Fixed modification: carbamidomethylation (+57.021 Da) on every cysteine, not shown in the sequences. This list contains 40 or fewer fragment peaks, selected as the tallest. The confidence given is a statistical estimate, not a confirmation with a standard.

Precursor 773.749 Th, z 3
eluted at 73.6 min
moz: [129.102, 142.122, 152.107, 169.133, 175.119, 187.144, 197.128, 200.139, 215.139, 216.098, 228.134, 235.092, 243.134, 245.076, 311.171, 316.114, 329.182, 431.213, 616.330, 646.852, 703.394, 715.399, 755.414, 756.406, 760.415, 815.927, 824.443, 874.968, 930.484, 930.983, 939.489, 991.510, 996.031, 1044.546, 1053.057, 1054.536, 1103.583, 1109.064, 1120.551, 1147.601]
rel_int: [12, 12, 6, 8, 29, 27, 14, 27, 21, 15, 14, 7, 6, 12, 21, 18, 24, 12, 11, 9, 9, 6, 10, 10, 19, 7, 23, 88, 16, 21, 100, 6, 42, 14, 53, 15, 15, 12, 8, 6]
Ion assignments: y1 (175.12), y10(2+) (646.85), y11(2+) (703.39), y12(2+) (760.42), y13(2+) (824.44), y14(2+) (874.97), y15(2+) (939.49), y16(2+) (996.03), y17(2+) (1053.06), y18(2+) (1103.58), b2 (215.14), b3 (329.18), y9-17 (1147.60), y13-17(2+) (815.93), y15-18(2+) (930.48), y15-17(2+) (930.98), y17-17(2+) (1044.55), b2-18 (197.13), b3-18 (311.17), a2 (187.14), internal-NL-28 (200.14), internal-TN (216.10), internal-NL (228.13), internal-LE (243.13)
Hits:
- LTNLETQNLQSEYREVLLR | firm, 99%
Mods: none | Chemical formula: C100H167N29O34 | Calculated mass: 2318.2230 Da | Matched intensity: 79% | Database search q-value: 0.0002 | From protein: DNA gyrase subunit A (gyrA, H9UC65) | Species: Fervidobacterium pennivorans | Order taken from the database: Q10-L18

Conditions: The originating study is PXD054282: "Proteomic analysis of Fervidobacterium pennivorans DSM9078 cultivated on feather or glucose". Origin (species): Fervidobacterium pennivorans DSM 9078. Sample details: strain: DSM 9078; genome: CP003260. The peptides result from digestion with trypsin. Spectrometer: Orbitrap Exploris 480.